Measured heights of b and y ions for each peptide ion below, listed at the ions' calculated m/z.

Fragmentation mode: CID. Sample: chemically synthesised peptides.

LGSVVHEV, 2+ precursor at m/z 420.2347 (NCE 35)
171.113 <397> = b2
247.129 <36> = y2
258.145 <156> = b3
335.182 <132> = y6++
357.213 <144> = b4
361.695 <337> = b7++
363.693 <48> = y7++
384.188 <325> = y3
456.282 <72> = b5
483.256 <939> = y4
582.325 <265> = y5
593.341 <84> = b6
669.357 <999> = y6
722.383 <120> = b7
726.378 <541> = y7

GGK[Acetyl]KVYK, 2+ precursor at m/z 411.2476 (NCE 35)
147.113 <340> = y1
207.129 <20> = b4++
256.663 <20> = b5++
269.173 <10> = y4++
285.156 <729> = b3
310.176 <609> = y2
338.195 <70> = b6++
354.226 <470> = y5++
382.737 <370> = y6++
512.319 <609> = b5
537.340 <460> = y4
675.382 <999> = b6
707.445 <100> = y5

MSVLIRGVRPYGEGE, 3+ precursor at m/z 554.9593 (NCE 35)
205.082 <70> = y2
219.080 <70> = b2
318.148 <40> = b3
350.712 <20> = b6++
431.232 <40> = b4
482.230 <20> = y9++
506.808 <140> = b9++
560.281 <20> = y10++
616.823 <110> = y11++
636.866 <50> = b11++
651.262 <60> = y6
665.377 <70> = b12++
673.365 <280> = y12++
700.417 <110> = b6
722.899 <629> = y13++
729.898 <729> = b13++
757.439 <380> = b7
758.409 <999> = b14++
766.415 <979> = y14++
807.363 <20> = y7
963.453 <10> = y9

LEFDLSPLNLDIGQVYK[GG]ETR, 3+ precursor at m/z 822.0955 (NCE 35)
243.134 <100> = b2
276.167 <40> = y2
390.202 <60> = b3
405.209 <50> = y3
405.709 <30> = y5++
455.243 <20> = y6++
505.229 <140> = b4
519.272 <30> = y7++
547.783 <40> = y8++
604.325 <60> = y9++
618.313 <220> = b5
647.347 <90> = y4
661.839 <60> = y10++
705.345 <230> = b6
718.381 <60> = y11++
775.402 <110> = y12++
802.398 <30> = b7
810.410 <270> = y5
831.944 <20> = y13++
880.471 <999> = y14++
909.479 <90> = y6
915.482 <70> = b8
923.987 <769> = y15++
980.529 <589> = y16++
1029.525 <60> = b9
1030.539 <40> = b17++
1038.042 <609> = y17++
1094.559 <130> = y8
1111.576 <709> = y18++
1142.609 <20> = b10
1145.584 <20> = b19++
1176.098 <70> = y19++
1207.643 <40> = y9
1257.636 <30> = b11
1322.670 <40> = y10
1370.720 <20> = b12
1435.754 <10> = y11

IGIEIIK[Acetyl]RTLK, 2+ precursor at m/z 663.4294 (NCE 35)
260.197 <70> = y2
284.197 <110> = b3
361.245 <90> = y3
400.771 <30> = y6++
413.239 <440> = b4
457.313 <160> = y7++
483.311 <120> = b8++
517.346 <490> = y4
521.835 <430> = y8++
526.324 <310> = b5
533.835 <300> = b9++
578.377 <460> = y9++
590.377 <40> = b10++
606.887 <769> = y10++
639.408 <180> = b6
687.451 <779> = y5
800.535 <999> = y6
809.513 <90> = b7
913.619 <769> = y7
965.614 <220> = b8
1042.662 <330> = y8
1066.662 <450> = b9
1155.746 <20> = y9
1179.746 <899> = b10
1212.767 <30> = y10

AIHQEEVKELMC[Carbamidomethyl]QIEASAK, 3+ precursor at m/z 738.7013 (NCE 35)
305.182 <192> = y3
322.187 <231> = b3
373.706 <38> = y7++
376.219 <269> = y4
450.246 <154> = b4
453.721 <115> = y8++
505.262 <269> = y5
519.241 <115> = y9++
532.772 <346> = b9++
575.783 <154> = y10++
579.289 <231> = b5
589.314 <346> = b10++
618.346 <307> = y6
640.305 <154> = y11++
654.834 <231> = b11++
704.352 <307> = y12++
708.331 <384> = b6
746.404 <115> = y7
753.886 <346> = y13++
798.879 <154> = b13++
807.400 <653> = b7
818.408 <269> = y14++
855.421 <192> = b14++
882.929 <653> = y15++
906.435 <999> = y8
919.942 <192> = b15++
935.495 <115> = b8
946.958 <653> = y16++
955.461 <192> = b16++
998.977 <115> = b17++
1015.488 <653> = y17++
1034.495 <115> = b18++
1037.475 <538> = y9
1064.537 <77> = b9
1150.559 <231> = y10
1177.621 <77> = b10
1279.602 <77> = y11
1308.662 <77> = b11

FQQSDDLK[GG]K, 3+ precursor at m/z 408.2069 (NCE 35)
147.113 <20> = y1
251.671 <40> = y3++
276.134 <130> = b2
309.184 <70> = y4++
366.698 <20> = y5++
389.251 <999> = y2
474.243 <150> = y7++
491.225 <60> = b4
502.335 <80> = y3
538.273 <30> = y8++
538.754 <30> = b8++
606.252 <40> = b5
617.362 <50> = y4
721.279 <60> = b6

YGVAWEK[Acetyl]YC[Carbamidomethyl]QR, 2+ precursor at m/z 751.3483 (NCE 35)
221.092 <40> = b2
303.178 <80> = y2
320.160 <140> = b3
391.198 <120> = b4
463.208 <420> = y3
520.248 <10> = b8++
556.253 <80> = y7++
577.277 <210> = b5
591.772 <180> = y8++
626.271 <609> = y4
641.306 <110> = y9++
669.817 <70> = y10++
706.320 <200> = b6
796.377 <609> = y5
876.425 <300> = b7
925.420 <999> = y6
1039.488 <210> = b8
1111.499 <849> = y7
1182.536 <460> = y8
1199.519 <110> = b9
1327.578 <120> = b10

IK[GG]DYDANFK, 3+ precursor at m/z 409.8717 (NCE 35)
147.113 <60> = y1
178.618 <30> = b2++
204.616 <20> = y3++
236.132 <50> = b3++
240.134 <160> = y4++
294.181 <190> = y2
297.648 <140> = y5++
317.663 <170> = b4++
356.229 <140> = b2
375.177 <999> = b5++
379.179 <110> = y6++
436.693 <110> = y7++
467.717 <30> = b7++
471.256 <100> = b3
479.261 <999> = y4
541.251 <20> = b8++
557.762 <230> = y8++
594.288 <430> = y5
634.320 <140> = b4
749.346 <130> = b5
757.352 <20> = y6
820.384 <10> = b6
872.378 <20> = y7